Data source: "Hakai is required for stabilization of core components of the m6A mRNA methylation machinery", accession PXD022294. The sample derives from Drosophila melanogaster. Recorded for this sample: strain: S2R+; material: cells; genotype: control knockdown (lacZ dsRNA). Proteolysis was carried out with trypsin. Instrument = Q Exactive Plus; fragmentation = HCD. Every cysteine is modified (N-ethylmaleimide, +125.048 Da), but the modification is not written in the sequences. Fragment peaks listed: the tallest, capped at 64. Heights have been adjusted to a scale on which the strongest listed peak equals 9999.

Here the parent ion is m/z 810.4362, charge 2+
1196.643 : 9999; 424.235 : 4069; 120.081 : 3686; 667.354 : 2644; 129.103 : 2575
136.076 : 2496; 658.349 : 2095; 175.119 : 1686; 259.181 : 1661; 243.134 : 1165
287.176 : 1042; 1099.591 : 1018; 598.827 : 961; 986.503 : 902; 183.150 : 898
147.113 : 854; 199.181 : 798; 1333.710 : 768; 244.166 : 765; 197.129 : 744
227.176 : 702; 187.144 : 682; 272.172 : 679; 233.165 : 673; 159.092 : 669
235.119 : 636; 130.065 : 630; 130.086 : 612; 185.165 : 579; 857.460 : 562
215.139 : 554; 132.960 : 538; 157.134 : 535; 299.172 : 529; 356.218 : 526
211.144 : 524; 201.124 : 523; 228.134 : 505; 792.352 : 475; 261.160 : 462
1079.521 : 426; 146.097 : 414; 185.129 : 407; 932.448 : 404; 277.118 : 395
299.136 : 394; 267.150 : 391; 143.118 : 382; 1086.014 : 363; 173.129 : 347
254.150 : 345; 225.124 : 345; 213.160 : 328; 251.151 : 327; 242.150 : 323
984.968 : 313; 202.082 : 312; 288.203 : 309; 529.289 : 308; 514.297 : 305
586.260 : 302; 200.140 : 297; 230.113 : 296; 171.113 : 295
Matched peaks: 175.119 (y1), 272.172 (y2), 529.289 (y4), 857.460 (y7), 986.503 (y8), 1099.591 (y9), 1196.643 (y10), 598.827 (y10(2+)), 1333.710 (y11), 667.354 (y11(2+)), 287.176 (b2), 424.235 (b3), 658.349 (y11-18(2+)), 259.181 (a2), 173.129 (int(SI-28)), 183.150 (int(PL-28)), 201.124 (int(SI)), 211.144 (int(PL)), 215.139 (int(LE-28)), 225.124 (int(LE-18)), 235.119 (int(HP)), 243.134 (int(LE)), 120.081 (immonium F), 159.092 (immonium W)
Proposed peptide: [Delta:H(2)C(2)]-LFHPLEQSIWAPR (0.85)
PTMs: an acetaldehyde adduct on the N-terminus
Backbone bonds with an ion: 8 of 12
Order not fixed by the main ion series: L1-F2, Q7-I9, W10-A11